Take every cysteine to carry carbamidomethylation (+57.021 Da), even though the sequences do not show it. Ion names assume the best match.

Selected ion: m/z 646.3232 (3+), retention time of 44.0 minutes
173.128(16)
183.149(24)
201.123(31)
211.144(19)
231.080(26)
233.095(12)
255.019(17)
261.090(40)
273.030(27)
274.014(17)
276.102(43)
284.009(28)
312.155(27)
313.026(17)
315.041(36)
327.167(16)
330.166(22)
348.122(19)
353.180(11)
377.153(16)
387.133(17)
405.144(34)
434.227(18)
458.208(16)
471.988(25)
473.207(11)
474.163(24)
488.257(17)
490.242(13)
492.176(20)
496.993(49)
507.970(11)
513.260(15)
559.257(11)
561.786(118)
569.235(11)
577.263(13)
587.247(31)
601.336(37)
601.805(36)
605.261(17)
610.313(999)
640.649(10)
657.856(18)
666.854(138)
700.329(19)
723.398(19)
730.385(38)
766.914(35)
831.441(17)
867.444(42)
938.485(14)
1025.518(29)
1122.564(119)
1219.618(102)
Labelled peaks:
488.257,y4
730.385,y6
867.444,y7
434.227,y7++
938.485,y8
1025.518,y9
513.260,y9++
1122.564,y10
561.786,y10++
1219.618,y11
610.313,y11++
666.854,y12++
723.398,y13++
766.914,y14++
831.441,y15++
276.102,b3
405.144,b4
492.176,b5
605.261,b6
601.805,y11-NH3++
657.856,y12-H2O++
387.133,b4-H2O
474.163,b5-H2O
587.247,b6-H2O
700.329,b7-H2O
577.263,a6
640.649,parent-NH3+++
173.128,int. SI-CO
183.149,int. LP-CO
201.123,int. SI
211.144,int. LP
233.095,int. ME-CO
261.090,int. ME
312.155,int. ESI-H2O
330.166,int. ESI
348.122,int. MES
353.180,int. PPSA
490.242,int. PPSAH
Peptide call: SGMESILPPSAHELAQNR - very strong, 99%
Molecular formula: C81H133N25O28S
Monoisotopic mass: 1935.9473 Da
Backbone bonds with an ion: 11 of 17
From protein: Patatin-like phospholipase domain-containing protein 4 (PNPLA4, P41247)
Taxon: Homo sapiens

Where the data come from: Sample species: Homo sapiens. Cleaved with trypsin. Fragmentation technique: HCD.